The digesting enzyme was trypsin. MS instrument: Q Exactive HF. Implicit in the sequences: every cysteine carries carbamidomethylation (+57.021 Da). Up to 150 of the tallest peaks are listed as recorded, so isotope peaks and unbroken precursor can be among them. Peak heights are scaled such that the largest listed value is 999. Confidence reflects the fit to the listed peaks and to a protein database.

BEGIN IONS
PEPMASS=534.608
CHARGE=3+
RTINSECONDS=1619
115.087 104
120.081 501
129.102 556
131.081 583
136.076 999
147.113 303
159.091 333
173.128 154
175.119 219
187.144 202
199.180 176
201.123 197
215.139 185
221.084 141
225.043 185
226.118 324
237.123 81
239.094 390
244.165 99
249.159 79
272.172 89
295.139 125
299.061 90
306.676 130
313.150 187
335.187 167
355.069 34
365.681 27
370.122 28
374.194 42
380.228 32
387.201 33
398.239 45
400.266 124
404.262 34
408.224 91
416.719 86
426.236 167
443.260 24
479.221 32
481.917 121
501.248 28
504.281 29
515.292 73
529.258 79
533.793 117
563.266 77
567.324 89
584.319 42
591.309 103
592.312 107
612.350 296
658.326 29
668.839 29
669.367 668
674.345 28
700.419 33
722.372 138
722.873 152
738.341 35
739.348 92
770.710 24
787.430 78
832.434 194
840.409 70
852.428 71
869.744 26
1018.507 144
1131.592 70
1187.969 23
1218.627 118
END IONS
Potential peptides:
1. SAPQSIWYGPDRPK | very high, 99%
Modifications: none
Precursor neutral mass: 1600.802 Da
Order not fixed by the main ion series: S1-A2, P3-Q4
Peak labels:
* 129.102 = y1-H2O
* 131.081 = a2
* 136.076 = imm(Y)
* 147.113 = y1
* 159.091 = imm(W)
* 173.128 = int(SI-CO)
* 201.123 = int(SI)
* 226.118 = int(PQ)
* 244.165 = y2
* 295.139 = int(PQS-H2O)
* 306.676 = y5²⁺
* 313.150 = int(PQS)
* 335.187 = y6²⁺
* 387.201 = int(SIW)
* 400.266 = y3
* 416.719 = y7²⁺
* 426.236 = int(PQSI)
* 481.917 = y12³⁺
* 501.248 = y8-NH3²⁺
* 515.292 = y4
* 612.350 = y5
* 669.367 = y6
* 722.372 = y12²⁺
* 722.873 = y12²⁺+i
* 832.434 = y7
* 1018.507 = y8
* 1131.592 = y9
* 1218.627 = y10